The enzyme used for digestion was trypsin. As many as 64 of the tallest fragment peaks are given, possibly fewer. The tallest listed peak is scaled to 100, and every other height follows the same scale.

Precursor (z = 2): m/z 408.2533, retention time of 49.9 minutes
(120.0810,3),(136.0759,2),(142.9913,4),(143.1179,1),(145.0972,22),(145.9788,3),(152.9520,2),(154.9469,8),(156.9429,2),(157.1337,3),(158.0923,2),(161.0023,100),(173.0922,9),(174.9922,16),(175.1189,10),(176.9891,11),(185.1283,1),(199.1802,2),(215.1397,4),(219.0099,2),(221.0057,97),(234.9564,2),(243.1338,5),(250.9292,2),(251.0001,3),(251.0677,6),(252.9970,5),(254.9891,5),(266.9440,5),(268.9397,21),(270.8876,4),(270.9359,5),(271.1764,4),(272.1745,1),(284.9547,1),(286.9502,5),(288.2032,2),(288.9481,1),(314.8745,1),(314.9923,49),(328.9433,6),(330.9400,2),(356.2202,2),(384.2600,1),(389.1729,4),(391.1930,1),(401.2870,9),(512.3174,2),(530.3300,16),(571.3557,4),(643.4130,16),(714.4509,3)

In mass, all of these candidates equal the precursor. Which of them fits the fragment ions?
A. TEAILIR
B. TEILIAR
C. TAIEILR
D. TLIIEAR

Select C (TAIEILR). Matches among the b and y ions: 4 for A, 2 for B, 7 for C and 3 for D.

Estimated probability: 0.99
Fragment assignments: a2 at 145.10; y5 at 643.41; y4 at 530.33; y1 at 175.12; b2 at 173.09; y3 at 401.29; y2-NH3 at 271.18; y6 at 714.45; y2 at 288.20; y1-NH3 at 158.09; y4-H2O at 512.32; y3-NH3 at 384.26